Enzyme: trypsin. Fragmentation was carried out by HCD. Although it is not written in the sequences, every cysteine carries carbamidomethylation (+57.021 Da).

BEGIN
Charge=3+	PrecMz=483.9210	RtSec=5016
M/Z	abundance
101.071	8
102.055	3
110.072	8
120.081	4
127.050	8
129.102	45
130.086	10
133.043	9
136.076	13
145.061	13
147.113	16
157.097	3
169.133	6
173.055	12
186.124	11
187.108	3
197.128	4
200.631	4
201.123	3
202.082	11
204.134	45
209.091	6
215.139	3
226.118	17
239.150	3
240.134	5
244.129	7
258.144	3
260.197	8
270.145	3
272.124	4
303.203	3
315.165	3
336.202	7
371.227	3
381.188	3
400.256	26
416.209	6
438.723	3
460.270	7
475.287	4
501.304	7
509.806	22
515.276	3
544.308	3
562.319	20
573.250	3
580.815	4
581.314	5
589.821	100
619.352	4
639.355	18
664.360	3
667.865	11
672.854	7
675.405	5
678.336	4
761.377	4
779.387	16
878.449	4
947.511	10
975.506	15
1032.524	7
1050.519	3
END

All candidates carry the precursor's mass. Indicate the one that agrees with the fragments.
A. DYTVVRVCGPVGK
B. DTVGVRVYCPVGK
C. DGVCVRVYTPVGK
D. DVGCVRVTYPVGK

C, namely DGVCVRVYTPVGK.

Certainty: near certain
Ion assignments: {"129.102": "y1-H2O+", "130.086": "y1-NH3+", "133.043": "Imm-C(cam)", "136.076": "Imm-Y", "145.061": "a2+", "147.113": "y1+", "157.097": "internal GV", "169.133": "internal PV-CO", "173.055": "b2+", "186.124": "y2-H2O+", "187.108": "y2-NH3+", "197.128": "internal PV", "200.631": "y4++", "204.134": "y2+", "244.129": "a3+", "272.124": "b3+", "303.203": "y3+", "400.256": "y4+", "416.209": "internal CVR", "460.270": "y8++", "501.304": "y5+", "509.806": "y9++", "515.276": "internal VCVR", "580.815": "y10-H2O++", "581.314": "y10-H2O++ 13C", "589.821": "y10++", "639.355": "y11++", "664.360": "y6+", "667.865": "y12++"}
Probably co-isolated: SNIEETTISSQKI [z=3] - b2+ 202.082, y2+ 260.197, b3+ 315.165, y4+ 475.287, y5+ 562.319, b5+ 573.250, y6+ 675.405